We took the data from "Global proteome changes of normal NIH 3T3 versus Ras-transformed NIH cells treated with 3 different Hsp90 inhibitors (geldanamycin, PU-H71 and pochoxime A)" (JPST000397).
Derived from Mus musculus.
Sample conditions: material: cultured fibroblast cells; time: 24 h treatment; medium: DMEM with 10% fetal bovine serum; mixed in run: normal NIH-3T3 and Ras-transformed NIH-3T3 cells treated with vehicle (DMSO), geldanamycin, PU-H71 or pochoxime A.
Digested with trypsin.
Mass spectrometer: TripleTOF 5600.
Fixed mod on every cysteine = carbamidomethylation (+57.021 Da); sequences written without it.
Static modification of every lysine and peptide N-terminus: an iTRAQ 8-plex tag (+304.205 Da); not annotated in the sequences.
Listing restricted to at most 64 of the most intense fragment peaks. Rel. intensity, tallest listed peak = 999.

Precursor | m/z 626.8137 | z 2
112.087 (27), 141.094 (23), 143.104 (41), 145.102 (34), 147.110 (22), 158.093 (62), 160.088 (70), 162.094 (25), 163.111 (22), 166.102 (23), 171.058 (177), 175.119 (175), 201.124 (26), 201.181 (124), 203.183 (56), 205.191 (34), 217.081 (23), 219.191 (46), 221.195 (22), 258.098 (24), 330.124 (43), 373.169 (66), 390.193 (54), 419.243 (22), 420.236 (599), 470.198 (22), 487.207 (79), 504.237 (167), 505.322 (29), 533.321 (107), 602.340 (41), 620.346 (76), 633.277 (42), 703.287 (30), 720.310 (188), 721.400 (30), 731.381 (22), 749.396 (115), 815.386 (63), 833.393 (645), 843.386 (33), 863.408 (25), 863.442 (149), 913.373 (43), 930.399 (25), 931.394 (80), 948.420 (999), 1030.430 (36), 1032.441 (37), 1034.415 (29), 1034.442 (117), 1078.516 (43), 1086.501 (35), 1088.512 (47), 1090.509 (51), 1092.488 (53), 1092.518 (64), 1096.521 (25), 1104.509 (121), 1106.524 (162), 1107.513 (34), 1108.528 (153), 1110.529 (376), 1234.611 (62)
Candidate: DLSEAEER
Confidence: 0.70
Assigned peaks:
175.119	y1
504.237	y4
633.277	y5
720.310	y6
833.393	y7
420.236	b1
533.321	b2
620.346	b3
749.396	b4
1078.516	b7
158.093	y1-NH3
487.207	y4-NH3
703.287	y6-NH3
815.386	y7-H2O
602.340	b3-H2O
731.381	b4-H2O
505.322	a2
721.400	a4
112.087	R-NH3 immonium